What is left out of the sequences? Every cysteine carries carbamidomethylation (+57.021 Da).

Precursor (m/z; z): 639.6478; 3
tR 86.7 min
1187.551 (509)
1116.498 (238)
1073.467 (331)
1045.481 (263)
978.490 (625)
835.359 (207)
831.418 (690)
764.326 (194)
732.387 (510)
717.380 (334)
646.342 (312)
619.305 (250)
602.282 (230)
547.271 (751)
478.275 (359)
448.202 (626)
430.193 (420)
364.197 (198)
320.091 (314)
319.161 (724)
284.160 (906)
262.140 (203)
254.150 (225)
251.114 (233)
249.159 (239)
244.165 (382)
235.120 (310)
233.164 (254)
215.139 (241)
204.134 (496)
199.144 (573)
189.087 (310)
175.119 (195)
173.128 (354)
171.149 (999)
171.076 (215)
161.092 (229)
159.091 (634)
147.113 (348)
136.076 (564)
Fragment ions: y1 +K at 147.11 | y2 +D at 262.14 | y8 at 1045.48 | y10 +AA at 1187.55 | b2 +VV at 199.14 | a2 at 171.15 | GM[Oxidation]D internal at 320.09 | immonium Y at 136.08
Sequences that fit:
#1 VVIGM[Oxidation]DVAASEFYKEDK [0.90]
PTMs: oxidation on M5; Chemical formula: C85H133N19O29S; Calculated monoisotopic mass: 1915.9237 Da; Intensity explained: 24%; Measured neutral mass: 1915.922 Da; Stretches of unproven order: I3-V7, S10-E15

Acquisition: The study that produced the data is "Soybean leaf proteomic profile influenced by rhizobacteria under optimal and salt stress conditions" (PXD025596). The origin of the sample is Glycine max. Sample conditions: material: leaf; setting: growth chamber, vermiculite; time: 28 days after planting. Digestion protease: trypsin. Measured on Q Exactive HF.